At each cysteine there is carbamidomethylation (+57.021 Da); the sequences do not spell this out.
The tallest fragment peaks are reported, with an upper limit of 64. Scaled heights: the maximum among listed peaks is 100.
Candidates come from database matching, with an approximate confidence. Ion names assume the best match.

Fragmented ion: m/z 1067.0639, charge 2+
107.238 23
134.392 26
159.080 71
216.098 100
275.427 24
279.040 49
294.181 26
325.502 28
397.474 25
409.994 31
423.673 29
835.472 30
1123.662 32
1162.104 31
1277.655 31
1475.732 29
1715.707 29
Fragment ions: y_2 (294.181) | y_7 (835.472) | y_11 (1277.655) | b_2 (216.098)
ID: SQQSVLNVQLSNAVEELFK
How sure: tentative
Precursor neutral mass: 2132.113 Da

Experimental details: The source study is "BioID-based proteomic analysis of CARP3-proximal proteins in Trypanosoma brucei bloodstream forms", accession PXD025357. Biological source: Trypanosoma brucei. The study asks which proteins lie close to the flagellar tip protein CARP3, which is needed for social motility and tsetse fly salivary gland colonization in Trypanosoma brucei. The sample: material: cells; time: bloodstream form. enzyme=trypsin. Data were collected on Q Exactive. Note that fragments of known charge are reported as if singly charged.